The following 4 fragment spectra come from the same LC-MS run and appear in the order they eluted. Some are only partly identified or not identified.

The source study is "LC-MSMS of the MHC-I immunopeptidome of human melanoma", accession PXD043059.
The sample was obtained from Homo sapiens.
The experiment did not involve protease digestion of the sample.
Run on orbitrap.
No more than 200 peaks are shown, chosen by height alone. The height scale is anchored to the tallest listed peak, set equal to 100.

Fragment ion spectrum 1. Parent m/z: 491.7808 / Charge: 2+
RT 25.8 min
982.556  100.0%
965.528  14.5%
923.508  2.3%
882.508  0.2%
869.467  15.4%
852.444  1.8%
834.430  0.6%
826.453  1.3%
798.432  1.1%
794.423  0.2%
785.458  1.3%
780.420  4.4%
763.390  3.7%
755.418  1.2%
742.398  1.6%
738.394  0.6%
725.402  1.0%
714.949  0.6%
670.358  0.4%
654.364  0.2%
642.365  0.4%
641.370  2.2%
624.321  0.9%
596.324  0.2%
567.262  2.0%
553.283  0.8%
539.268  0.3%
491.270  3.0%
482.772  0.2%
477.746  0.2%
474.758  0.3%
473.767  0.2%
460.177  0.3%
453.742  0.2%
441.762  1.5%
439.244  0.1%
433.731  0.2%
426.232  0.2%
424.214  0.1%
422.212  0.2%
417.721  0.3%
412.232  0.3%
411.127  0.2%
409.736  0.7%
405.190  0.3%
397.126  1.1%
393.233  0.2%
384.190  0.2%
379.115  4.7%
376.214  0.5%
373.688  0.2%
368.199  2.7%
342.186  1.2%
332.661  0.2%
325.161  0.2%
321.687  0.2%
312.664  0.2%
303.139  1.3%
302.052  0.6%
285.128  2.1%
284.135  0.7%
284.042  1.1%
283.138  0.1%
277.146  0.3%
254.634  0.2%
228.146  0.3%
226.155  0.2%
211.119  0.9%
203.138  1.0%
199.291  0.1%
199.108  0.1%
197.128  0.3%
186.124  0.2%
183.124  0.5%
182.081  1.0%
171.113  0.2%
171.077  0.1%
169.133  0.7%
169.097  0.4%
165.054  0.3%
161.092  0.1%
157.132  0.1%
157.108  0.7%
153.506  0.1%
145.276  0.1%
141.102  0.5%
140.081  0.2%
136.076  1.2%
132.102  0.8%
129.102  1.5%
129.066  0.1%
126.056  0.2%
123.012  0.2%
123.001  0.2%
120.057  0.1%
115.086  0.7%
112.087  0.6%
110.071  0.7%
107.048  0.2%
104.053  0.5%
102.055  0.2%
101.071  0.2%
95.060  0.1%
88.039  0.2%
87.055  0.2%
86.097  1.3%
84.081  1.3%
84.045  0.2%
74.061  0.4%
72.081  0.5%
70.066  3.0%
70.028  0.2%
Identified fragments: y1 132.102; y2 203.138; y6 641.370; y7 755.418; y8 826.453; b2 228.146; b3 342.186; b4 439.244; b5 553.283; b5(2+) 277.146; b6 624.321; b6(2+) 312.664; b7 780.420; b8(2+) 426.232; y7-NH3 738.394; b2-NH3 211.119; b3-NH3 325.161; b4-NH3 422.212; b7-NH3 763.390; b8-NH3 834.430; b8-NH3(2+) 417.721; a6 596.324; prec-H2O(2+) 482.772; prec 982.556; imm. P 70.066; imm. L/I 86.097; imm. N 87.055; imm. R-NH3 112.087
First choice: RANPNARAL
Conf.: 0.90
Monoisotopic mass: 981.5468 Da; Cleavages seen: 8 of 8; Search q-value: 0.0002; Species: Homo sapiens

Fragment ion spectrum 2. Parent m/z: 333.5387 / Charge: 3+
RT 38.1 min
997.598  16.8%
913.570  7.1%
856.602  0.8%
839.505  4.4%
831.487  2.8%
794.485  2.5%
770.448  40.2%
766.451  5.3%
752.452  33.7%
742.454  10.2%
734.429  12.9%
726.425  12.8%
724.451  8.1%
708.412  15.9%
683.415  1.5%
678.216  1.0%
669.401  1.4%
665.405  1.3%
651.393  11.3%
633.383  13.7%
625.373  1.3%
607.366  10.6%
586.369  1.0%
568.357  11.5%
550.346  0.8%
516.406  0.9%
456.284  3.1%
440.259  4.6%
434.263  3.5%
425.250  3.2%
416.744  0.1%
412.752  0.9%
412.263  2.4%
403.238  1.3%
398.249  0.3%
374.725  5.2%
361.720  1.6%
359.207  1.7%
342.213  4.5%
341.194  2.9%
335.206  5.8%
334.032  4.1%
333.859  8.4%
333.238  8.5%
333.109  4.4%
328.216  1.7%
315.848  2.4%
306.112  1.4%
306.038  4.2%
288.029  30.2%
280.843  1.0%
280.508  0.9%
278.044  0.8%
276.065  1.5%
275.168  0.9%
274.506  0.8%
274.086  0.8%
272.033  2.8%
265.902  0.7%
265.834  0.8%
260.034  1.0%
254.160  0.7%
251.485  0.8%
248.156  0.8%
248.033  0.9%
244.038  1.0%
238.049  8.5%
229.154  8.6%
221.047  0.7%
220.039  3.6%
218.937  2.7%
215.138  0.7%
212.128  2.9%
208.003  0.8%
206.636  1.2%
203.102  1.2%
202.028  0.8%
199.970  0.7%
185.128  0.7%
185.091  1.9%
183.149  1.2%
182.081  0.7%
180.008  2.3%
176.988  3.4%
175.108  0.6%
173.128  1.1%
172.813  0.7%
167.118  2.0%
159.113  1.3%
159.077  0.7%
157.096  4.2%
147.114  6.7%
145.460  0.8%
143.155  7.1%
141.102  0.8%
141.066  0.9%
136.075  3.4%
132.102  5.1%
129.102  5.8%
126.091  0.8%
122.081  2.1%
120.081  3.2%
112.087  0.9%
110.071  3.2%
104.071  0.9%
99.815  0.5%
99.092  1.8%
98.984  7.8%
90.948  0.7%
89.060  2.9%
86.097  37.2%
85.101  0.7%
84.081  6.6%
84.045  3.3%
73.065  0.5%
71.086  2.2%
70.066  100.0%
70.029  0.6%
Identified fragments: y1 132.102; y2 229.154; y8(2+) 456.284; b2 185.091; b3 341.194; b4 440.259; b5 568.357; b6 669.401; b6(2+) 335.206; b7 770.448; b8(2+) 434.263; b5-H2O 550.346; b6-H2O 651.393; b7-H2O 752.452; b8-H2O(2+) 425.250; a2 157.096; a4 412.263; a7 742.454; internal-TT-CO 175.108; internal-TT 203.102; internal-PR 254.160; internal-PRVKTT 683.415; imm. P 70.066; imm. K-NH3 84.081; imm. L/I 86.097; imm. R-NH3 112.087
First choice: SPRVKTTPL
Conf.: 0.99
Monoisotopic mass: 997.5920 Da; Cleavages seen: 8 of 8; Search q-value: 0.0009; Species: Homo sapiens

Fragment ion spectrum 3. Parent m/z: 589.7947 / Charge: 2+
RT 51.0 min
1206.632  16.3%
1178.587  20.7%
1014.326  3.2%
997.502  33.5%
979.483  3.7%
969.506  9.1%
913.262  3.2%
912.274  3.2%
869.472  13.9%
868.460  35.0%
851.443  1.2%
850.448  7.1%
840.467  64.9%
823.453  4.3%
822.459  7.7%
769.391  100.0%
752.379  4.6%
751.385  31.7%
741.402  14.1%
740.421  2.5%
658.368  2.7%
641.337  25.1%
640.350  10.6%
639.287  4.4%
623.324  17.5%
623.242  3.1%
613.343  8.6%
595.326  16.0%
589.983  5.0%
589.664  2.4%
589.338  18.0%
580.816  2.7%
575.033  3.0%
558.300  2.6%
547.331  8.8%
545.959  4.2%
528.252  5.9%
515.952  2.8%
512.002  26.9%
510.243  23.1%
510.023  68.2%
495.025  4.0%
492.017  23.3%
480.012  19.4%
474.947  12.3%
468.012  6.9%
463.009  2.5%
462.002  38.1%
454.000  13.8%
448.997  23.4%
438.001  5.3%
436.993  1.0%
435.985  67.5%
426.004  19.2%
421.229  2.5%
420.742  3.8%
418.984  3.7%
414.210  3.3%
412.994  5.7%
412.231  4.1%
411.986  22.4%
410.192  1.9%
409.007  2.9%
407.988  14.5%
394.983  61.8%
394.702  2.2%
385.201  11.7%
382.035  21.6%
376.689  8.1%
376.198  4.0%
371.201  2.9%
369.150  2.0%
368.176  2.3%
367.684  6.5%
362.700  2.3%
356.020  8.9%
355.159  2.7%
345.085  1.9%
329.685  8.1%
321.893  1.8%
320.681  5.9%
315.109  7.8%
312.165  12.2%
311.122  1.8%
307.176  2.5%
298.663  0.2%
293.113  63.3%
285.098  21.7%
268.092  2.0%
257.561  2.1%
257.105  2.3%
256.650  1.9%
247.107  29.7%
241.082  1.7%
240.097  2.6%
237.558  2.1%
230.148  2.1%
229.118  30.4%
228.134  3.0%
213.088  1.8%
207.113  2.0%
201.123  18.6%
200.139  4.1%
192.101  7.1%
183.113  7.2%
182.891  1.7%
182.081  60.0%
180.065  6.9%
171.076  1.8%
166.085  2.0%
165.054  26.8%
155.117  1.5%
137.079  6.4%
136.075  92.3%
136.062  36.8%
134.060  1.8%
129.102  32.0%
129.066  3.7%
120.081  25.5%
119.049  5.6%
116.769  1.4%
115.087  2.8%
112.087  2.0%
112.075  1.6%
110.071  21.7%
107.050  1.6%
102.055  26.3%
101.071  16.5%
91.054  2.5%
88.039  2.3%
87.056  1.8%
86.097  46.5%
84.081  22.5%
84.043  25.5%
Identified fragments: y1 182.081; y2 311.122; y3 410.192; b3 414.210; b4 528.252; b5 641.337; b6 769.391; b6(2+) 385.201; b7 868.460; b8 997.502; y2-H2O 293.113; b2-H2O 240.097; b2-NH3 241.082; b4-H2O 510.243; b5-H2O 623.324; b5-H2O(2+) 312.165; b6-H2O 751.385; b6-H2O(2+) 376.198; b6-NH3(2+) 376.689; b7-H2O 850.448; a1 102.055; a5 613.343; a6 741.402; a7 840.467; a8 969.506; imm. E-H2O 84.043; imm. L/I 86.097; imm. N 87.056; imm. Q 101.071; imm. R-NH3 112.087; imm. Y 136.075; imm. Y 13C 137.079
First choice: EQRNLQVEY
Conf.: 0.99
Monoisotopic mass: 1177.5728 Da; Cleavages seen: 6 of 8; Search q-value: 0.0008; Species: Homo sapiens

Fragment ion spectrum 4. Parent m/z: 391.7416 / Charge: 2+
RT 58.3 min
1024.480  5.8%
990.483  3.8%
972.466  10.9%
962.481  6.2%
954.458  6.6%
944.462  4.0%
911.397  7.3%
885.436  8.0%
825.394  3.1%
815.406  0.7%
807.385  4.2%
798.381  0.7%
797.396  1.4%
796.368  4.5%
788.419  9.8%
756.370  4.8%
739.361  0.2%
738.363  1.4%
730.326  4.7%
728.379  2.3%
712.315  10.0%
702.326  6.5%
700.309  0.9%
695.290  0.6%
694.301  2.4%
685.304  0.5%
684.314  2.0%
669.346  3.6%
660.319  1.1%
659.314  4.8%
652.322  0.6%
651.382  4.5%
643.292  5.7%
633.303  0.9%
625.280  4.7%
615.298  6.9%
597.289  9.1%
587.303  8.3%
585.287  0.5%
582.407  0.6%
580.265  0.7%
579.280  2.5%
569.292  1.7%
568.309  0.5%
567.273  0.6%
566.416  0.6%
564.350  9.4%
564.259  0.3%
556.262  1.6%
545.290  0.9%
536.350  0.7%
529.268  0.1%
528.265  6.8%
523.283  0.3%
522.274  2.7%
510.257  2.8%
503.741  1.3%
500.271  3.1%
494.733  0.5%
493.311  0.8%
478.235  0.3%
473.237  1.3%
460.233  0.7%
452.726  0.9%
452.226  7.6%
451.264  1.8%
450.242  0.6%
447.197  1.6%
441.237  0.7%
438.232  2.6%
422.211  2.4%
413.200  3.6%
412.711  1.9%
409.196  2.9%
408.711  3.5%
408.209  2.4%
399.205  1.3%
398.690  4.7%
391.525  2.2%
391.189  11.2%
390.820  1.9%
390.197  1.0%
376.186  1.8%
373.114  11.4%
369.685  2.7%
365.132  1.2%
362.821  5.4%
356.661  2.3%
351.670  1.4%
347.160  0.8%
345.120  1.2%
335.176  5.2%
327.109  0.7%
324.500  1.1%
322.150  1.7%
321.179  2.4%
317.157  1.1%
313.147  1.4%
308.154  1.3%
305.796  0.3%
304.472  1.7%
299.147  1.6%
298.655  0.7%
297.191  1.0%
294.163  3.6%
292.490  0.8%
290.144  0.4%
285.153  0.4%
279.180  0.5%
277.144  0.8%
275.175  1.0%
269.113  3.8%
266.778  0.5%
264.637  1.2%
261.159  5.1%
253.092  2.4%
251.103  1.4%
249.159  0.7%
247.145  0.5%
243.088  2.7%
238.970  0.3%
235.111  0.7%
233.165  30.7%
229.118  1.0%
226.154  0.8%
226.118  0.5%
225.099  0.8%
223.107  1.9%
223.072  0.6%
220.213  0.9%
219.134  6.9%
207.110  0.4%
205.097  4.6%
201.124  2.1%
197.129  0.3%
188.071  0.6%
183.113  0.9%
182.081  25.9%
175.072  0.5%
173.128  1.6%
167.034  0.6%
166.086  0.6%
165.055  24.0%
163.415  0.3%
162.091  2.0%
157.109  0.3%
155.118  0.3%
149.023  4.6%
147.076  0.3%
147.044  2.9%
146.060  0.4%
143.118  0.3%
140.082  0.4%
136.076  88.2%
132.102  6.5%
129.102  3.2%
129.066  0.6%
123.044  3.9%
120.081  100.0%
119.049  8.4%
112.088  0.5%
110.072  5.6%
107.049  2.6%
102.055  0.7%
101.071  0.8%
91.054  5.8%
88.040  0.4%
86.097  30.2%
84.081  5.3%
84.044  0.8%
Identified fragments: y1 132.102; y2 219.134; b2 226.154; b3 297.191; b5 451.264; b6 564.350; b7 651.382; y2-H2O 201.124; b3-H2O 279.180; imm. K-NH3 84.081; imm. L/I 86.097
First choice: KPAPGISL
Conf.: 0.60
Next best: LHLSLSL 0.15; something else 0.25
Likely also present: FLDHRFSSY [z=3] - y1 182.081; b2 261.159; y2 269.113; b3 376.186; y5 659.314; b5 669.346; y6 796.368; y7 911.397; b8 990.483; y8 1024.480